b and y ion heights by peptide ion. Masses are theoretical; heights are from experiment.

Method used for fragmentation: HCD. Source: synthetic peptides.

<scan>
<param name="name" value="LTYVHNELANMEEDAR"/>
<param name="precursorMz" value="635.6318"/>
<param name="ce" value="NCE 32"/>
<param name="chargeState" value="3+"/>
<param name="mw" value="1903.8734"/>
<m_z>175.119 215.139 246.156 361.183 375.658 429.211 432.679 485.753 490.226 521.272 578.293 614.330 619.268 714.812 728.373 750.309 764.346 845.878 857.415 864.352 896.402 935.389 970.499 1041.536 1048.473 1155.579 1177.515 1291.558</m_z>
<relInt>0.202 0.328 1.000 0.190 0.051 0.108 0.021 0.050 0.510 0.028 0.044 0.094 0.906 0.198 0.093 0.498 0.043 0.100 0.425 0.508 0.136 0.304 0.167 0.208 0.102 0.175 0.053 0.082</relInt>
<ann>"y1" "b2" "y2" "y3" "y6++" "b7++" "y7++" "b8++" "y4" "b9++" "b10++" "b5" "y5" "y12++" "b6" "y6" "y13++" "y14++" "b7" "y7" "y15++" "y8" "b8" "b9" "y9" "b10" "y10" "y11"</ann>
</scan>

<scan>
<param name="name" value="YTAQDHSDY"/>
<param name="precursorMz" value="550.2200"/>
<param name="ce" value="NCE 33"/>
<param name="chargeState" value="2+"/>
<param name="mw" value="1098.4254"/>
<m_z>182.081 265.118 297.108 418.164 459.683 468.688 521.199 636.226 716.300 764.285 803.332 835.322 918.359 936.369</m_z>
<relInt>0.228 0.263 0.027 0.030 0.053 0.045 0.133 0.156 0.020 0.161 0.021 1.000 0.162 0.533</relInt>
<ann>"y1" "b2" "y2" "y7++" "b8++" "y8++" "y4" "y5" "b6" "y6" "b7" "y7" "b8" "y8"</ann>
</scan>

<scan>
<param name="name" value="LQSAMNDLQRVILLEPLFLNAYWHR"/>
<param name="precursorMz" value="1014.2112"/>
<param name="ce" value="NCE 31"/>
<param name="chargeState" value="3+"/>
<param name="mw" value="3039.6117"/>
<m_z>175.119 242.150 329.182 498.257 579.290 628.824 658.849 661.320 732.358 846.401 911.498 959.485 1084.610 1106.553 1219.637 1256.642 1316.690 1321.207 1400.242 1433.757 1724.936</m_z>
<relInt>1.000 0.804 0.298 0.198 0.324 0.316 0.233 0.255 0.324 0.234 0.134 0.358 0.247 0.311 0.189 0.389 0.990 0.248 0.209 0.194 0.163</relInt>
<ann>"y1" "b2" "b3" "y3" "b10++" "b11++" "y10++" "y4" "y5" "y6" "b16++" "y7" "y17++" "y8" "y9" "b11" "y10" "y21++" "y23++" "b24++" "b15"</ann>
</scan>

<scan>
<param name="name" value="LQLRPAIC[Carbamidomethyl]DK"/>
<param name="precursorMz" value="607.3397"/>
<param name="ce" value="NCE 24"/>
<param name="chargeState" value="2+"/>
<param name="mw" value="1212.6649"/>
<m_z>147.113 242.150 262.140 422.170 476.773 486.768 511.335 534.287 535.254 550.798 679.425 703.344 792.509 859.445 952.540 972.530 1067.567</m_z>
<relInt>0.877 0.452 0.550 0.816 0.112 0.066 0.448 0.098 0.140 0.380 0.223 0.462 1.000 0.049 0.533 0.414 0.785</relInt>
<ann>"y1" "b2" "y2" "y3" "b8++" "y8++" "b4" "b9++" "y4" "y9++" "b6" "y6" "b7" "y7" "b8" "y8" "b9"</ann>
</scan>

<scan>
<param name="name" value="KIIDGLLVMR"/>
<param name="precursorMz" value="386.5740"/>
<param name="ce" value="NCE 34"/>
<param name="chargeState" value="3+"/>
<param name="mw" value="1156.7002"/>
<m_z>175.119 203.118 242.186 259.660 306.159 355.270 405.228 470.297 492.302 518.312 527.319 640.403 688.417 753.487 803.444</m_z>
<relInt>0.591 0.091 0.030 0.019 0.514 0.090 1.000 0.050 0.006 0.546 0.231 0.201 0.011 0.024 0.008</relInt>
<ann>"y1" "y3++" "b2" "y4++" "y2" "b3" "y3" "b4" "b9++" "y4" "b5" "b6" "y6" "b7" "y7"</ann>
</scan>

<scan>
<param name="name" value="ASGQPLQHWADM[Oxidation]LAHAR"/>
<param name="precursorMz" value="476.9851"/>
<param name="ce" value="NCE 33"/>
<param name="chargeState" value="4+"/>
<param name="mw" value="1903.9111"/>
<m_z>159.076 175.119 192.111 227.630 246.156 284.172 344.156 357.689 383.215 408.529 415.203 450.721 454.252 521.261 543.761 567.336 612.291 676.320 714.372 732.862 781.388 829.398 830.388 900.436 1086.515 1223.574</m_z>
<relInt>0.729 0.409 0.239 0.060 0.264 0.051 0.061 0.148 0.861 0.043 0.060 0.070 1.000 0.464 0.178 0.514 0.548 0.141 0.245 0.176 0.814 0.207 0.154 0.369 0.322 0.188</relInt>
<ann>"b2" "y1" "y3++" "y4++" "y2" "y5++" "b4" "y6++" "y3" "y10+++" "y7++" "y8++" "y4" "y13+++" "y9++" "y5" "y10++" "y11++" "y6" "y12++" "y13++" "y7" "b15++" "y8" "y9" "y10"</ann>
</scan>

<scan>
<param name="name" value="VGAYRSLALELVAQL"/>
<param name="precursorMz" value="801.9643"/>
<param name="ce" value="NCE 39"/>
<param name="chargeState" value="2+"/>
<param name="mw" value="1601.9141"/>
<m_z>132.102 157.097 228.134 260.160 331.198 374.211 391.198 409.730 466.272 530.793 547.299 587.335 634.331 747.415 818.452 931.536 1060.579 1173.663 1272.731 1343.768 1375.794</m_z>
<relInt>0.076 0.043 0.025 0.092 0.033 0.006 0.010 0.035 0.037 0.081 0.059 0.012 0.031 0.063 0.290 0.268 1.000 0.337 0.107 0.068 0.018</relInt>
<ann>"y1" "b2" "b3" "y2" "y3" "b7++" "b4" "b8++" "b9++" "b10++" "b5" "b11++" "b6" "b7" "b8" "b9" "b10" "b11" "b12" "b13" "y12"</ann>
</scan>

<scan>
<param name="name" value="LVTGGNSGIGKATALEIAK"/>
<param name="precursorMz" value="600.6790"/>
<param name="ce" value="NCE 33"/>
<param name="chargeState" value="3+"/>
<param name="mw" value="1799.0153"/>
<m_z>147.113 213.160 218.150 314.207 331.234 460.277 501.303 557.845 573.361 586.356 614.338 629.325 629.872 644.398 686.893 715.404 735.402 743.915 745.445 794.439 799.431 816.483 843.973 944.578 1001.599 1114.683 1171.704</m_z>
<relInt>0.164 0.387 0.240 0.031 0.121 0.078 0.013 0.008 0.036 0.037 0.021 0.071 0.066 0.029 0.035 0.107 0.022 0.258 0.060 1.000 0.056 0.117 0.089 0.024 0.179 0.022 0.053</relInt>
<ann>"y1" "b2" "y2" "b3" "y3" "y4" "y10++" "y11++" "y5" "y12++" "b14++" "b7" "y13++" "y6" "y14++" "y15++" "b16++" "y16++" "y7" "y17++" "b9" "y8" "y18++" "y9" "y10" "y11" "y12"</ann>
</scan>